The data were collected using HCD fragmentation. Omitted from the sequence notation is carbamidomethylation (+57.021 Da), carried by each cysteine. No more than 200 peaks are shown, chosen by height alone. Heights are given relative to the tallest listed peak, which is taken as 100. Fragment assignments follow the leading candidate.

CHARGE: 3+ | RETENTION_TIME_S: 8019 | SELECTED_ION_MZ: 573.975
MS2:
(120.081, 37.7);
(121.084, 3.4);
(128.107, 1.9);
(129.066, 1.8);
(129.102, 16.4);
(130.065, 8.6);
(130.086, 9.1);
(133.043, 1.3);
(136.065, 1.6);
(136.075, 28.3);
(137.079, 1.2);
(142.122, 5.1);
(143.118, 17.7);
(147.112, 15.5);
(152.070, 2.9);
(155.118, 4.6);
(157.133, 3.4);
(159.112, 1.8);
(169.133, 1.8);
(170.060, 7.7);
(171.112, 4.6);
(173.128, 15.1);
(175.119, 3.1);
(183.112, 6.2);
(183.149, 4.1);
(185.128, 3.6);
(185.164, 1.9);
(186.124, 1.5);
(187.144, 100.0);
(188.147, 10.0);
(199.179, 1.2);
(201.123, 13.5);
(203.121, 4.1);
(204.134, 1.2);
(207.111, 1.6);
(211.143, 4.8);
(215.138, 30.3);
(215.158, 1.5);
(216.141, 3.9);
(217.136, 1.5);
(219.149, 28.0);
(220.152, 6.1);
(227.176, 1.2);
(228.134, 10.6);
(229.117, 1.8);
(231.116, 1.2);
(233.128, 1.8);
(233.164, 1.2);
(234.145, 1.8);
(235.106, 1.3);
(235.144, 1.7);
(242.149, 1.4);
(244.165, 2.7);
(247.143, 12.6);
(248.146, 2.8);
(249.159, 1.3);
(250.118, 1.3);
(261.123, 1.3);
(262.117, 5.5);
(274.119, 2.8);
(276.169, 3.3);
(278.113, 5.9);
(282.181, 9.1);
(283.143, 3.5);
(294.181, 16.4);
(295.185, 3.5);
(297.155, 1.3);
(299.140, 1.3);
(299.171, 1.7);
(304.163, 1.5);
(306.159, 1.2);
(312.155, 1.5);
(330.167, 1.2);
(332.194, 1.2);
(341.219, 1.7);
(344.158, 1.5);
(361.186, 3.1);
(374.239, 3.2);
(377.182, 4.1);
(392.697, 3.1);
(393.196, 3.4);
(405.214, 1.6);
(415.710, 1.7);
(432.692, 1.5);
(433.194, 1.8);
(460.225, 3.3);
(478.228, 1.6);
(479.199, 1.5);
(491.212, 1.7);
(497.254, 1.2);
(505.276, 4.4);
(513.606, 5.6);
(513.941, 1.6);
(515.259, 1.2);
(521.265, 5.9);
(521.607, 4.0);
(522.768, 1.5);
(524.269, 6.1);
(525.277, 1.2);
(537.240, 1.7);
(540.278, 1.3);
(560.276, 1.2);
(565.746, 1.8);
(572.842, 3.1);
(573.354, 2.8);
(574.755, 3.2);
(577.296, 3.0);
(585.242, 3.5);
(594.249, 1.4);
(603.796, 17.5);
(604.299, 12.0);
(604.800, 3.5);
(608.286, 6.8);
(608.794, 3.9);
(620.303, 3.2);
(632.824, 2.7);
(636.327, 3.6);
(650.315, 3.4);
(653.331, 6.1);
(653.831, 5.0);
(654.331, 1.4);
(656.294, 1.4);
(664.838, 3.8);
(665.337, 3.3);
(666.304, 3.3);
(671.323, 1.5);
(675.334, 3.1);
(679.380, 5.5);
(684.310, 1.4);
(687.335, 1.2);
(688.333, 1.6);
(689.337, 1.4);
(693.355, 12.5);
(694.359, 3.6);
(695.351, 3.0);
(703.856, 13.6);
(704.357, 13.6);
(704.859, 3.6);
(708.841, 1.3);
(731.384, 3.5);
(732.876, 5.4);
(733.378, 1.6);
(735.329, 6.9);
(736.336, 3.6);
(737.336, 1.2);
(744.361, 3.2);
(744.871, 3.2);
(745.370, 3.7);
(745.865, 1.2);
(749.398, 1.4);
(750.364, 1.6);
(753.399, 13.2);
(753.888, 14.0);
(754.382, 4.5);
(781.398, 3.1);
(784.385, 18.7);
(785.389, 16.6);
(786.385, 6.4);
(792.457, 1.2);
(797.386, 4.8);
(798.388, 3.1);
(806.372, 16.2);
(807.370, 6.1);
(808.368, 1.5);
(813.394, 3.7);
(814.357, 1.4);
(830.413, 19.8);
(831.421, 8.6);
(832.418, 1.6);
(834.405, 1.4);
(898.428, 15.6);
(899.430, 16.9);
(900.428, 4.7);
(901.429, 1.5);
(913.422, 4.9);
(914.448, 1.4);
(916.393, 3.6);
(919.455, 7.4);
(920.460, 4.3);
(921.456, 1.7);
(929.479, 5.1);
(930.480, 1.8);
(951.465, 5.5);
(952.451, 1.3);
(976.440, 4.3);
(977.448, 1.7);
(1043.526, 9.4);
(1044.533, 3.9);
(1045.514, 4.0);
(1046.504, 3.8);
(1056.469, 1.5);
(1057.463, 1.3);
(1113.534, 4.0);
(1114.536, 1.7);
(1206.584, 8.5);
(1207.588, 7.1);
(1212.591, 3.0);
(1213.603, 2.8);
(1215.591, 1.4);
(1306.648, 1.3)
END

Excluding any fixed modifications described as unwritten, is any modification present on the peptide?
None.

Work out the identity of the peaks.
{"147.11": "y1 +K", "294.18": "y2 +F", "693.36": "y6", "830.41": "y7 +H", "415.71": "y7++", "929.48": "y8 +V", "1043.53": "y9 +N", "1206.58": "y10 +Y", "603.80": "y10++", "653.33": "y11++ +V", "703.86": "y12++ +T", "215.14": "b2 +TI", "129.10": "y1-H2O", "130.09": "y1-NH3", "276.17": "y2-H2O", "813.39": "y7-NH3", "744.87": "y13-NH3++", "505.28": "b9-H2O++", "187.14": "a2", "173.13": "internal-VT-CO", "183.11": "internal-VT-H2O", "201.12": "internal-VT", "219.15": "internal-VF-CO", "228.13": "internal-QV", "247.14": "internal-VF", "250.12": "internal-YN-CO", "278.11": "internal-YN", "377.18": "internal-VYN", "478.23": "internal-TVYN", "120.08": "Imm-F", "136.08": "Imm-Y", "121.08": "Imm-F iso1", "137.08": "Imm-Y iso1", "188.15": "a2 iso1", "216.14": "b2 iso1", "220.15": "internal-VF-CO iso1", "248.15": "internal-VF iso1", "295.19": "y2 iso1", "604.30": "y10++ iso1", "604.80": "y10++ iso2", "653.83": "y11++ iso1", "654.33": "y11++ iso2", "694.36": "y6 iso1", "704.36": "y12++ iso1", "704.86": "y12++ iso2", "745.37": "y13-NH3++ iso1", "745.87": "y13-NH3++ iso2", "831.42": "y7 iso1", "832.42": "y7 iso2", "930.48": "y8 iso1", "1044.53": "y9 iso1", "1207.59": "y10 iso1"}

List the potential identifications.
TIVTVYNVHGDQVFK, 0.99

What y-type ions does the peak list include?
y1, y2, y6, y7, y8, y9, y10, y11 and y12.

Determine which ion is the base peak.
The peak at m/z 187.144 belongs to a2, i.e. the first 2 residues (TI), charge 1+, minus CO.

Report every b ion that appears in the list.
b2.